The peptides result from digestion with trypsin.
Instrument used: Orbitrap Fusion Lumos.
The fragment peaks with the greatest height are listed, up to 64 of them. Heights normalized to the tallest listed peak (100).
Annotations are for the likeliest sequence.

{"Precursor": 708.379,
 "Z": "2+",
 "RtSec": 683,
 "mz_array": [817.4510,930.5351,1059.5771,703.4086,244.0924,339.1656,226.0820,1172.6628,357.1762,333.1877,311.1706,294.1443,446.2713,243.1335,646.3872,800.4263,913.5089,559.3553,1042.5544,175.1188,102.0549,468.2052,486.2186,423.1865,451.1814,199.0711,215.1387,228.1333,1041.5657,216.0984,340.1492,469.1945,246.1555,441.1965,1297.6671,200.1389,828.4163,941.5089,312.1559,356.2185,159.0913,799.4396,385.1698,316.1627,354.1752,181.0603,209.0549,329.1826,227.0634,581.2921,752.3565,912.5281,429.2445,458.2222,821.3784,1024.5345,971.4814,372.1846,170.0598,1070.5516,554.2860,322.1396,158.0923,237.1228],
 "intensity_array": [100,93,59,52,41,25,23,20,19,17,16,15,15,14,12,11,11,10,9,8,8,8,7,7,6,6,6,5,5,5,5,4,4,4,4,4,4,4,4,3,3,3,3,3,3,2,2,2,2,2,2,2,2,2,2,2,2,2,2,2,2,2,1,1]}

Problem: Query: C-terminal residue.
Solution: R, that is, arginine.

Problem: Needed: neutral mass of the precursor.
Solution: 1414.743 Da, calculated as (m/z − 1.00728) × 2.

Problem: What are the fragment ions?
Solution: 175.1188: y1 +R, 246.1555: y2 +A, 333.1877: y3 +S, 446.2713: y4 +L, 559.3553: y5 +I, 646.3872: y6 +S, 703.4086: y7 +G, 817.4510: y8 +N, 930.5351: y9 +L, 1059.5771: y10 +E, 1172.6628: y11 +L, 244.0924: b2 +EN, 357.1762: b3 +L, 486.2186: b4 +E, 158.0923: y1-NH3, 316.1627: y3-NH3, 429.2445: y4-NH3, 799.4396: y8-H2O, 800.4263: y8-NH3, 912.5281: y9-H2O, 913.5089: y9-NH3, 1041.5657: y10-H2O, 1042.5544: y10-NH3, 226.0820: b2-H2O, 227.0634: b2-NH3, 339.1656: b3-H2O, 340.1492: b3-NH3, 468.2052: b4-H2O, 469.1945: b4-NH3, 581.2921: b5-H2O, 752.3565: b7-H2O, 102.0549: a1, 216.0984: a2, 329.1826: a3, 458.2222: a4, 200.1389: internal NL-CO, 215.1387: internal LE-CO, 228.1333: internal NL, 243.1335: internal LE, 356.2185: internal LEL, 372.1846: internal LNGS

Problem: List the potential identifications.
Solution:
1. ENLELNGSILSAR [99%]

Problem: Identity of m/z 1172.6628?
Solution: m/z 1172.6628 is identified as y11, representing the last 11 residues (LELNGSILSAR), charge 1+.

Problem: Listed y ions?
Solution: y1, y2, y3, y4, y5, y6, y7, y8, y9, y10 and y11.

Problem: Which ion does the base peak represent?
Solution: At m/z 817.4510 the ion is y8, which denotes the last 8 residues (NGSILSAR), charge 1+.